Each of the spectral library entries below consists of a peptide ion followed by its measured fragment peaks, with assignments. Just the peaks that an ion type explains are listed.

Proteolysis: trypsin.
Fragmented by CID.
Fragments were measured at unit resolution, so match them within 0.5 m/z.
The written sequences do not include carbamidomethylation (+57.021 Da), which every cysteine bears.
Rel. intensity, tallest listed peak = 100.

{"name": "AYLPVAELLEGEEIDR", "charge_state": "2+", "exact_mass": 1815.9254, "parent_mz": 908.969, "mz_array": [718.34, 735.51, 792.09, 839.51, 847.37, 873.69, 960.45, 961.44, 970.70, 1099.53, 1202.62, 1469.65], "intensity_array": [59, 100, 21, 35, 20, 51, 30, 17, 18, 25, 17, 38], "assignment": ["y6", "y13^2", "y14^2", "b8-H2O", "y7", "y15^2", "y8", "y8 13C", "b9", "b10", "y10", "y13"]}
Confidence: firm